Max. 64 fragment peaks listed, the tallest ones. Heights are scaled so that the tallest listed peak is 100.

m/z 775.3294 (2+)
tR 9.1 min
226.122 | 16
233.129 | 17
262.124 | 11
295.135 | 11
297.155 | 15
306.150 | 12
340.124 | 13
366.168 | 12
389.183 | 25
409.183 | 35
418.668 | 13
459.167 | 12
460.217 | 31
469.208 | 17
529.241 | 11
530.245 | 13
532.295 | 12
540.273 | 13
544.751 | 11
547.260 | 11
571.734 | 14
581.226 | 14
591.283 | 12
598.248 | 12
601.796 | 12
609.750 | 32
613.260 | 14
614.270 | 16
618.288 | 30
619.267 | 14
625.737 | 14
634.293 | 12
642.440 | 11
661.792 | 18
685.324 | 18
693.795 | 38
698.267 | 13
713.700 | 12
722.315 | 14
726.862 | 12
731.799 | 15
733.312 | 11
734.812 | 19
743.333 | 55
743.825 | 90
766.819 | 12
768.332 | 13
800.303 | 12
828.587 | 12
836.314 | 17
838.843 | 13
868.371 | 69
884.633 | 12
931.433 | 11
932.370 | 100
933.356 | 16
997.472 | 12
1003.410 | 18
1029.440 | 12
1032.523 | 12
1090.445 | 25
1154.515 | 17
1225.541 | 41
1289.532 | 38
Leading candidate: YPAGASAPHC[Carbamidomethyl]EM[Oxidation]SR (secure)
Modified residues: carbamidomethylation on C10 and oxidation on M12
Formula: C63H96N20O22S2
Calculated monoisotopic mass: 1548.6449 Da
Explained intensity: 47%
Order taken from the database: P8-H9, C10-E11, M12-R14
Peak assignments:
226.122 | 16 n/a
233.129 | 17 a2
262.124 | 11 n/a
295.135 | 11 n/a
297.155 | 15 int PAGA
306.150 | 12 n/a
340.124 | 13 n/a
366.168 | 12 n/a
389.183 | 25 b4
409.183 | 35 y3
418.668 | 13 n/a
459.167 | 12 n/a
460.217 | 31 b5
469.208 | 17 n/a
529.241 | 11 b6-H2O
530.245 | 13 n/a
532.295 | 12 n/a
540.273 | 13 n/a
544.751 | 11 n/a
547.260 | 11 b6
571.734 | 14 n/a
581.226 | 14 n/a
591.283 | 12 n/a
598.248 | 12 n/a
601.796 | 12 n/a
609.750 | 32 y11^2+
613.260 | 14 n/a
614.270 | 16 n/a
618.288 | 30 b7
619.267 | 14 n/a
625.737 | 14 n/a
634.293 | 12 n/a
642.440 | 11 n/a
661.792 | 18 n/a
685.324 | 18 n/a
693.795 | 38 y13^2+
698.267 | 13 y5
713.700 | 12 n/a
722.315 | 14 n/a
726.862 | 12 n/a
731.799 | 15 n/a
733.312 | 11 n/a
734.812 | 19 n/a
743.333 | 55 parent-CH4SO^2+
743.825 | 90 n/a
766.819 | 12 parent-NH3^2+
768.332 | 13 n/a
800.303 | 12 n/a
828.587 | 12 n/a
836.314 | 17 n/a
838.843 | 13 n/a
868.371 | 69 y7-CH4SO
884.633 | 12 n/a
931.433 | 11 n/a
932.370 | 100 y7
933.356 | 16 n/a
997.472 | 12 n/a
1003.410 | 18 y8
1029.440 | 12 n/a
1032.523 | 12 n/a
1090.445 | 25 y9
1154.515 | 17 n/a
1225.541 | 41 y12-CH4SO
1289.532 | 38 y12

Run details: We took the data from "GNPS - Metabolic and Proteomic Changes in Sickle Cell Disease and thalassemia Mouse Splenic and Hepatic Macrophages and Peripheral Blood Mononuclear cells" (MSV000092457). The sample derives from Mus musculus. The study asks how macrophage metabolism and proteome are reprogrammed in two mouse models of beta-globin disorders: Berkeley sickle cell mice (Berk-ss) and beta-thalassemia mice (Hbbth3/+). Both are compared with background C57BL6/J mice. Spleen macrophages, liver macrophages and peripheral blood mononuclear cells were profiled by metabolomics and proteomics. Sample details: material: spleen macrophages; health: beta-thalassemia; genotype: Hbbth3/+ (heterozygous beta1/beta2 globin deletion). Proteins were digested with trypsin. Mass spectrometer: timsTOF Pro 2.